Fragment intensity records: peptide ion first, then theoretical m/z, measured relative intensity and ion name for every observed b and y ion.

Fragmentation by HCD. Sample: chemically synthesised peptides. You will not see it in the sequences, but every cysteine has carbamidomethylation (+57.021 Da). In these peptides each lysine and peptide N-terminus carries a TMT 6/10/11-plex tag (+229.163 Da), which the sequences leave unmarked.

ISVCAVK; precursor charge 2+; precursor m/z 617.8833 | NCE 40
343.254(71) <b1>
376.276(100) <y1>
430.286(82) <b2>
475.344(38) <y2>
529.355(33) <b3>
546.381(37) <y3>
689.385(53) <b4>
706.412(43) <y4>
760.422(42) <b5>
805.480(13) <y5>
859.491(18) <b6>
892.512(44) <y6>

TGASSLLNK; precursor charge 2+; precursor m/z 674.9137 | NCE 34
331.218(65) <b1>
376.276(86) <y1>
388.239(39) <b2>
459.276(57) <b3>
490.319(100) <y2>
546.308(37) <b4>
603.403(83) <y3>
633.341(56) <b5>
716.487(35) <y4>
746.425(95) <b6>
803.519(44) <y5>
859.509(58) <b7>
890.551(50) <y6>
961.588(17) <y7>
973.552(33) <b8>
1018.609(62) <y8>

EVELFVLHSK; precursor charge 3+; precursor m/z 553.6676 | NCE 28
300.687(100) <y3^2>
357.229(39) <y4^2>
359.213(2) <b1>
376.276(24) <y1>
406.763(10) <y5^2>
458.281(2) <b2>
463.308(95) <y2>
480.297(4) <y6^2>
536.839(7) <y7^2>
587.324(12) <b3>
598.847(32) <b8^2>
600.367(85) <y3>
601.361(19) <y8^2>
642.363(13) <b9^2>
650.895(2) <y9^2>
700.408(29) <b4>
713.451(20) <y4>
812.519(2) <y5>
847.476(39) <b5>
946.545(35) <b6>
1059.629(24) <b7>

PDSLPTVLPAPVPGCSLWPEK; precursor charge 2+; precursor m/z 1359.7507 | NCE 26
376.276(15) <y1>
442.250(27) <b2>
529.282(7) <b3>
602.371(68) <y3>
642.366(61) <b4>
739.419(3) <b5>
788.450(13) <y4>
833.945(4) <y13^2>
840.466(8) <b6>
890.487(3) <y14^2>
901.534(3) <y5>
939.535(48) <b7>
988.567(3) <y6>
1039.071(12) <y17^2>
1052.619(100) <b8>
1095.613(3) <y18^2>
1148.597(1) <y7>
1149.672(1) <b9>
1220.709(19) <b10>
1302.671(35) <y9>
1416.830(27) <b12>
1498.793(12) <y11>
1569.830(1) <y12>
1666.882(24) <y13>
1779.967(7) <y14>
1931.051(1) <b17>

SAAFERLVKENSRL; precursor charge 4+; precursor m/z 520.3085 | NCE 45
132.102(9) <y1>
288.203(4) <y2>
317.202(26) <b1>
375.235(6) <y3>
388.239(59) <b2>
446.248(19) <b6^2>
448.616(4) <y9^3>
459.276(100) <b3>
487.638(5) <b9^3>
488.293(18) <y6^2>
489.278(11) <y4>
502.790(4) <b7^2>
530.652(8) <b10^3>
537.827(32) <y7^2>
552.324(7) <b8^2>
568.666(7) <b11^3>
588.011(4) <y13^3>
594.369(12) <y8^2>
597.677(19) <b12^3>
606.345(37) <b4>
618.321(8) <y5>
735.387(11) <b5>

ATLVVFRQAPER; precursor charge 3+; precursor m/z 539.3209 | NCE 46
175.119(89) <y1>
201.111(2) <y3^2>
301.207(23) <b1>
378.709(2) <y6^2>
401.214(20) <y3>
402.255(68) <b2>
452.243(2) <y7^2>
472.251(19) <y4>
501.778(1) <y8^2>
508.826(16) <b7^2>
515.339(100) <b3>
551.312(2) <y9^2>
572.856(10) <b8^2>
600.310(20) <y5>
607.854(3) <y10^2>
608.374(6) <b9^2>
614.407(67) <b4>
658.378(3) <y11^2>
713.476(23) <b5>
721.422(2) <b11^2>
860.544(5) <b6>
1002.548(1) <y8>